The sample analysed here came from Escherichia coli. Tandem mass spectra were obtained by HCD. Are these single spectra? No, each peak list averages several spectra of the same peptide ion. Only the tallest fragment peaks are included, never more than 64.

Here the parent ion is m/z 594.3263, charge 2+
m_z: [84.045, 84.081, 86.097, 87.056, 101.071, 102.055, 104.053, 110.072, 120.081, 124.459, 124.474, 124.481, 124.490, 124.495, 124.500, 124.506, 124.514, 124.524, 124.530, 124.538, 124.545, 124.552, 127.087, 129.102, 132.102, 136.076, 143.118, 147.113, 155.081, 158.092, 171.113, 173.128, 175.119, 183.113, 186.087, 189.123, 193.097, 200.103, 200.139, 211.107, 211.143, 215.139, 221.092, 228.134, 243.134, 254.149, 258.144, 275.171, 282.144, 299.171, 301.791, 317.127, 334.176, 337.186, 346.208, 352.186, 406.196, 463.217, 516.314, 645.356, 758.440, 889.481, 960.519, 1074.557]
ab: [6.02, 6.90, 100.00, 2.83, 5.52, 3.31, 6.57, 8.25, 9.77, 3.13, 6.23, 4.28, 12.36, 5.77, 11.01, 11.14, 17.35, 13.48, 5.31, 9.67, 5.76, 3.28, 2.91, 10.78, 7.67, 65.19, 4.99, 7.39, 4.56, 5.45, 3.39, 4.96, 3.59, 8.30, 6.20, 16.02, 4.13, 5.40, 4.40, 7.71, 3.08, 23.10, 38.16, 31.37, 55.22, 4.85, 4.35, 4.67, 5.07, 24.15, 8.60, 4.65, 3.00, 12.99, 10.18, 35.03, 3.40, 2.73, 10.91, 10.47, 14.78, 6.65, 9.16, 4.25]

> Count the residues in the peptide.
11 amino acid residues.

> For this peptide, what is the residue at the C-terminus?
Lysine [K].

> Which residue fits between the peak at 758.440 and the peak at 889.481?
The two peaks differ by 131.041; this matches methionine (M), residue mass 131.040.

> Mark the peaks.
147.113 -> y1 +K | 275.171 -> y2 +Q | 346.208 -> y3 +A | 516.314 -> y5 +GL | 645.356 -> y6 +E | 758.440 -> y7 +L | 889.481 -> y8 +M | 960.519 -> y9 +A | 1074.557 -> y10 +N | 228.134 -> b2 +IN | 299.171 -> b3 +A | 129.102 -> y1-H2O | 258.144 -> y2-NH3 | 211.107 -> b2-NH3 | 282.144 -> b3-NH3 | 200.139 -> a2 | 317.127 -> int(NAM) | 84.045 -> immonium E-H2O | 84.081 -> immonium K-NH3 | 86.097 -> immonium L/I | 87.056 -> immonium N | 101.071 -> immonium Q | 102.055 -> immonium E | 104.053 -> immonium M

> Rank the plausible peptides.
INAMLEGLAQK
Probability: 99%

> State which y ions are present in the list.
y1, y2, y3, y5, y6, y7, y8, y9 and y10.